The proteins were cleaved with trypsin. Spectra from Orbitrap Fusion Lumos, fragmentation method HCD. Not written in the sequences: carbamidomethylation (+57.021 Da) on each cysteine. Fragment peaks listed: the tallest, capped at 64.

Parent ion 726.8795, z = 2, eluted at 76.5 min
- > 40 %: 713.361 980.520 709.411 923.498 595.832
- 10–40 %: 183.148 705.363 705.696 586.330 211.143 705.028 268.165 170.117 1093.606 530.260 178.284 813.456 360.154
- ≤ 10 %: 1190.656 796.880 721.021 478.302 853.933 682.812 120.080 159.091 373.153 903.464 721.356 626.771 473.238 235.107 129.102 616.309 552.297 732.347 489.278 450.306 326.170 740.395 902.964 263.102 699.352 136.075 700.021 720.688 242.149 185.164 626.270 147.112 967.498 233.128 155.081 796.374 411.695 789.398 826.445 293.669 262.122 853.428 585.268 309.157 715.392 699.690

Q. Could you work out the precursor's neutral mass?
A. It comes to 1451.744 Da, via (m/z − 1.00728) × 2.

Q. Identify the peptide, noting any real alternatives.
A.
* FDPLGPLPPGWEK (prob. 99%)

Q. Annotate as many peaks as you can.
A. 713.361 is y(6), 980.520 is y(9), 923.498 is y(8), 595.832 is y(11)(2+), 183.148 is internal-PL-CO, 211.143 is internal-PL, 268.165 is internal-PLG, 1093.606 is y(10), 530.260 is b(5), 360.154 is b(3), 1190.656 is y(11), 478.302 is internal-PLGPL, 120.080 is F immonium, 159.091 is W immonium, 373.153 is internal-GWE, 473.238 is b(4), 235.107 is a(2), 129.102 is y(1)-H2O, 616.309 is y(5), 326.170 is internal-DPL, 740.395 is b(7), 263.102 is b(2), 147.112 is y(1), 155.081 is internal-GP, 826.445 is y(7)

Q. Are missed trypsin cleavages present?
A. No missed cleavages.

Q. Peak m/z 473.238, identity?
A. The signal at m/z 473.238 is annotated b(4): the first 4 residues (FDPL), charge 1+.